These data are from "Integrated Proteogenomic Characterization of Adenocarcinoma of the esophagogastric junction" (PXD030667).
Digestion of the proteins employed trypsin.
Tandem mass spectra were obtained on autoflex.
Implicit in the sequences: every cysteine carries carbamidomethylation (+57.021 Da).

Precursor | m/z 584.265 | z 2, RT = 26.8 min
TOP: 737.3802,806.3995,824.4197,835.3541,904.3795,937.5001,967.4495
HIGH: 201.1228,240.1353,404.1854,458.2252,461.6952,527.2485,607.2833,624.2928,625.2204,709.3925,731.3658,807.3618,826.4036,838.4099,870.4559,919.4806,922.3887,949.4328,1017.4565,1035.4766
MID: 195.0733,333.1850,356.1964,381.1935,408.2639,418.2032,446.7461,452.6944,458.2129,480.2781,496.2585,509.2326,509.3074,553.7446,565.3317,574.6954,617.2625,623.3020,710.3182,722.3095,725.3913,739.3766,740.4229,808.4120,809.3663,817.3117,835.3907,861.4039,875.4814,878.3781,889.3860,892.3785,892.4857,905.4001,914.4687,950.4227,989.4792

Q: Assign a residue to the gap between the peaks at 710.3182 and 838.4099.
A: The gap is 128.0917, which matches lysine (K), residue mass 128.0950.

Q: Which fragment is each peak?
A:
201.1228	IS internal
452.6944	b8-H2O++
458.2252	b4
461.6952	b8++
509.2326	b9-H2O++
527.2485	b5-H3PO4
624.2928	b6-H3PO4
625.2204	b5
710.3182	y6
737.3802	b7-H3PO4
740.4229	y7-H3PO4
807.3618	a7
824.4197	b8-H3PO4
835.3541	b7
838.4099	y7
904.3795	b8-H2O
922.3887	b8
937.5001	b9-H3PO4
949.4328	y8-H2O
950.4227	y8-NH3
967.4495	y8
1017.4565	b9-H2O
1035.4766	b9

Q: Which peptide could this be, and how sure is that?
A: AEEKS[Phospho]PISIN 0.99

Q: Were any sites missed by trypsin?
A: 1, after K4.